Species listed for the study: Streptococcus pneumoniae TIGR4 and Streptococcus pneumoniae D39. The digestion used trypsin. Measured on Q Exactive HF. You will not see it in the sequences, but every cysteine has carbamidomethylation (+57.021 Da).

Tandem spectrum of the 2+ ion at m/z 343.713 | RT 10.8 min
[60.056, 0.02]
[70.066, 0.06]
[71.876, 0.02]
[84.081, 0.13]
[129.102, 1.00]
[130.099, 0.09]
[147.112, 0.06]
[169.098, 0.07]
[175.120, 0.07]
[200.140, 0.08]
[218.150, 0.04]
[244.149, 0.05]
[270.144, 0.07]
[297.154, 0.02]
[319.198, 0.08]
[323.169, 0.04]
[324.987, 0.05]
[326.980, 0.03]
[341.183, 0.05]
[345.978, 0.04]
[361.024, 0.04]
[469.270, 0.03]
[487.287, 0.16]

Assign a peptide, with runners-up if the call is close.
AKPATAK
Confidence in the match: 0.95

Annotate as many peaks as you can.
y1 (147.112), y2 (218.150), y3 (319.198), y5 (487.287), y5++ (244.149), b2 (200.140), b5 (469.270), y1-H2O (129.102), PAT internal (270.144), PATA internal (341.183), imm(P) (70.066), imm(K-NH3) (84.081)